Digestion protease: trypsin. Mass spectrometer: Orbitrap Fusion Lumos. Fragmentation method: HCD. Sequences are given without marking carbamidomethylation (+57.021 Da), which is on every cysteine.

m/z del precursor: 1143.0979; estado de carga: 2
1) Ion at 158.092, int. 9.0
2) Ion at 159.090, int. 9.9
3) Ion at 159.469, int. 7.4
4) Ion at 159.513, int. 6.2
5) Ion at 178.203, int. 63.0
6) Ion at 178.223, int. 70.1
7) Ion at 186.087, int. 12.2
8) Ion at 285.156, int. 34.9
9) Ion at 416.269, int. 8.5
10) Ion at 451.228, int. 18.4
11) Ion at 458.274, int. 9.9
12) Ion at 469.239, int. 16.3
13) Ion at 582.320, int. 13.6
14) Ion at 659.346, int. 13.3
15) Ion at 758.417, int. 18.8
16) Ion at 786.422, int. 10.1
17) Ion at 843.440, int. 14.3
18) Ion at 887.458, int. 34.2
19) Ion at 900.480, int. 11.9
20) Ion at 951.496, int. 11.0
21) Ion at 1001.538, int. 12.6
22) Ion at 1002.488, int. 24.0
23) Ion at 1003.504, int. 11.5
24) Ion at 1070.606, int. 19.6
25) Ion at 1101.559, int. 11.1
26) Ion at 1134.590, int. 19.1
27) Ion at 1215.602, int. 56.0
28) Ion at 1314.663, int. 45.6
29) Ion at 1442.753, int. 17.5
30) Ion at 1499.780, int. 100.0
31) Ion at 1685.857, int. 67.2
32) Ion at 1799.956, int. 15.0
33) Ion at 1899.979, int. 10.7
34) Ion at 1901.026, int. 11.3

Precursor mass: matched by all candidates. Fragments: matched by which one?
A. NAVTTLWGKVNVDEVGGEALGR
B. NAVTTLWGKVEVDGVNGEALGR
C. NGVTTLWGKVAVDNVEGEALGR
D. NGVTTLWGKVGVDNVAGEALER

The answer is A.

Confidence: confident, 99%
Fragment annotation:
m/z 158.092: a2
m/z 159.090: Imm-W
m/z 186.087: b2
m/z 285.156: b3
m/z 416.269: y4
m/z 469.239: b5-18
m/z 582.320: b6-18
m/z 659.346: y7
m/z 758.417: y8
m/z 786.422: b7
m/z 843.440: b8
m/z 887.458: y9
m/z 1002.488: y10
m/z 1070.606: b10
m/z 1101.559: y11
m/z 1134.590: parent-17^2+
m/z 1215.602: y12
m/z 1314.663: y13
m/z 1442.753: y14
m/z 1499.780: y15
m/z 1685.857: y16
m/z 1899.979: y18